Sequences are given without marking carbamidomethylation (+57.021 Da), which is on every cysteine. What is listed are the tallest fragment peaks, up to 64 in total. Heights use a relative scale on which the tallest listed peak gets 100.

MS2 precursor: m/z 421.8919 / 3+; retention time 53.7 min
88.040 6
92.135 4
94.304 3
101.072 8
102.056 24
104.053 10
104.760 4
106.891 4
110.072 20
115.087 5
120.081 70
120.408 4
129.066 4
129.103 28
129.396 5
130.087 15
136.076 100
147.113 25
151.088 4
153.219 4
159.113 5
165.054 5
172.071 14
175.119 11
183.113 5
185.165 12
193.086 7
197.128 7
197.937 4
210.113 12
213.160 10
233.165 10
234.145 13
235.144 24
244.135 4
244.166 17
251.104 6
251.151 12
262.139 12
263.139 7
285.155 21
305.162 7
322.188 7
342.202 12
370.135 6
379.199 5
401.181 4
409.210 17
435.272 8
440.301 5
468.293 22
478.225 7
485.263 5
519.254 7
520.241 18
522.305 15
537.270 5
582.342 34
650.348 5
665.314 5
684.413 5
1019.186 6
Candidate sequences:
1. NGLISELQFDK, firm
PTMs: none; Elemental formula: C56H90N14O19; Bonds covered: 8 of 10; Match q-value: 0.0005; Observed mass: 1262.654 Da; Order not fixed by the main ion series: N1-G2, I4-S5
Peak assignments: 147.113 = y1 | 262.139 = y2 | 409.210 = y3 | 537.270 = y4 | 650.348 = y5 | 172.071 = b2 | 285.155 = b3 | 485.263 = b5 | 129.103 = y1-18 | 130.087 = y1-17 | 519.254 = y4-18 | 520.241 = y4-17 | 88.040 = imm(D) | 101.072 = imm(Q) | 102.056 = imm(E) | 120.081 = imm(F)

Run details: The proteins were cleaved with trypsin. Fragmentation type: HCD.